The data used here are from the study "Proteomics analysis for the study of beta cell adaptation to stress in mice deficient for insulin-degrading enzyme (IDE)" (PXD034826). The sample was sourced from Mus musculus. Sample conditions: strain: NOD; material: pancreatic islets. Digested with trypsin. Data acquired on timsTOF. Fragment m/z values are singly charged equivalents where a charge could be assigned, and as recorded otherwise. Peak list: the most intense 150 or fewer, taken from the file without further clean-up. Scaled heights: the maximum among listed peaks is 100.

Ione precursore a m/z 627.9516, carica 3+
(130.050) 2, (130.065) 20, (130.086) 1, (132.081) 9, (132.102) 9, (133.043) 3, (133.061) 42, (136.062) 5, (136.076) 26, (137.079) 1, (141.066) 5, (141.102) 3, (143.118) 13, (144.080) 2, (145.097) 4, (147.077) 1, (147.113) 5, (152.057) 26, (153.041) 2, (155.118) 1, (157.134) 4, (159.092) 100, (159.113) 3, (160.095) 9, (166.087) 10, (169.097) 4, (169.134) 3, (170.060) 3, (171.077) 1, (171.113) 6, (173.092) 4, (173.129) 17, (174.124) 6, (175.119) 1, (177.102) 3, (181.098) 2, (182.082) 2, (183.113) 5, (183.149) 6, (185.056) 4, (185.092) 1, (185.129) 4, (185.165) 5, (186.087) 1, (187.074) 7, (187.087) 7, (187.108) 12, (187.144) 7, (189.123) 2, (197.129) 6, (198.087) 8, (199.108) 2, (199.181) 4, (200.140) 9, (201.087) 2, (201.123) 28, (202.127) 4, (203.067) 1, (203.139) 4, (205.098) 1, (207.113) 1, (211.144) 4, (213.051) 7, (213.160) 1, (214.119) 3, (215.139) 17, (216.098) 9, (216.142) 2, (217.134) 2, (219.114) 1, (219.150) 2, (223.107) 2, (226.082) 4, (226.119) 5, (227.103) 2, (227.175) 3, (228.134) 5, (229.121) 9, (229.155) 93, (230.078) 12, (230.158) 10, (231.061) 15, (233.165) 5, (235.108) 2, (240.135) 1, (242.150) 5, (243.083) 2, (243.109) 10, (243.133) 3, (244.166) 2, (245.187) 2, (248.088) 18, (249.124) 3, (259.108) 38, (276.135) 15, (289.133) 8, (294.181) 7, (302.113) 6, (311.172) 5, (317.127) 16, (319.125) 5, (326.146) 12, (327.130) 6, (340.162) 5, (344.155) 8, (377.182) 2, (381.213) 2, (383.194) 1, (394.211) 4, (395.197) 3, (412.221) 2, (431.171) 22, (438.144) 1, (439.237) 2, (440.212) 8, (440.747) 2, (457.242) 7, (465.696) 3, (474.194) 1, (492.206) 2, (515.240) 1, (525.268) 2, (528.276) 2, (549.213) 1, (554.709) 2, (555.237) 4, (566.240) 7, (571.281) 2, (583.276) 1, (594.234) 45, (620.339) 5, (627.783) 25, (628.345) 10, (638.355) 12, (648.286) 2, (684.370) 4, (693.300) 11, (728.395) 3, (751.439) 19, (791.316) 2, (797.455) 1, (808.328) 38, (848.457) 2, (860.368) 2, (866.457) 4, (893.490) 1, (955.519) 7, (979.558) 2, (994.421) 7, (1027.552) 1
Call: (+57.02)-VC(+57.02)NYVDWIQNTIADN (prob. 0.90)
Modifications: carbamidomethylation on the N-terminus and carbamidomethylation on C2
Molecular formula: C81H120N22O28S
Error: -1.8 ppm
Intensity explained: 36%
Cleavages seen: 9 of 14
Organism: Mus musculus
Measured neutral mass: 1880.833 Da
Residues whose order the peaks leave open: V1-C2, I8-I12
Peak identities: imm. C(cam) at 133.043, y1 at 133.061, imm. Y at 136.076, imm. Y 13C at 137.079, imm. W at 159.092, imm. W 13C at 160.095, y2-H2O at 230.078, y2-NH3 at 231.061, y2 at 248.088, a2 at 289.133, b2 at 317.127, y3 at 319.125, int QNT-H2O at 326.146, int QNT at 344.155, int NYV at 377.182, b3 at 431.171, int C(+57.02)NY at 438.144, int IQNT at 457.242, int NYVD at 492.206, y5-H2O at 515.240, a4 at 566.240, b4 at 594.234, b5 at 693.300, b6 at 808.328, b7 at 994.421